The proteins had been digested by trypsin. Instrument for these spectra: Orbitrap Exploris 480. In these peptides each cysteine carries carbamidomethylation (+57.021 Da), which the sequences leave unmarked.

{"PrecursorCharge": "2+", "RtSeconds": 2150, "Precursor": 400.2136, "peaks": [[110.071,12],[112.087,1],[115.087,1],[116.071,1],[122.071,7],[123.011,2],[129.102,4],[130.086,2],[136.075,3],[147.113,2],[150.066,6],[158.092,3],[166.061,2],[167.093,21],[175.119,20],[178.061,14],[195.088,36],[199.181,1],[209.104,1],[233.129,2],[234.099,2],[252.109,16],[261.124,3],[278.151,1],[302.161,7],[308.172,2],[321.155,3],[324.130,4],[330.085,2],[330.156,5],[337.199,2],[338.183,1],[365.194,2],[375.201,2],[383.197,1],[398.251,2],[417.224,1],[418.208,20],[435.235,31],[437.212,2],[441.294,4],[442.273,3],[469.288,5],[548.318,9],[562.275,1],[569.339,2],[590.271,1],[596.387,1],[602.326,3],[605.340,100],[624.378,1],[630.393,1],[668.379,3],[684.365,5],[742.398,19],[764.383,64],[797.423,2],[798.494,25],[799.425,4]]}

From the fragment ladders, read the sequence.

Charge 2+ and m/z 400.2136 put the neutral mass of the precursor at 798.413 Da.

y-ion series, C-terminus onward, starting at 19.018 (water plus a proton):
y1 175.119: +156.101 = R
y2 338.183: +163.064 = Y
y3 435.235: +97.052 = P
y4 548.318: +113.083 = L/I
y5 605.340: +57.022 = G
y6 742.398: +137.058 = H
From the final y ion to the whole peptide (MH+): 57.02 = G

b ions read from the N-terminal end; the starting point is a proton (1.007):
b2 195.088: +194.081 = possibly G + H
b3 252.109: +57.021 = G
b4 365.194: +113.085 = L/I
Spacing between the final b ion and MH+ minus water: 416.22 = an unassigned stretch

The spectrum matches GHGIPYR, whose calculated mass is 798.414 Da. Caveat: nothing in these steps tells L from I.

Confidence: almost certain, 99%
Labelled peaks: 605.340 = y5; 195.088 = b2; 435.235 = y3; 167.093 = a2; 418.208 = y3-NH3; 175.119 = y1; 742.398 = y6; 252.109 = b3; 110.071 = immonium H; 548.318 = y4; 799.425 = parent; 136.075 = immonium Y; 158.092 = y1-NH3; 321.155 = y2-NH3; 261.124 = int. PY; 233.129 = int. PY-CO; 337.199 = a4; 365.194 = b4; 308.172 = int. HGI; 234.099 = b3-H2O; 338.183 = y2; 112.087 = immonium R-NH3; 417.224 = y3-H2O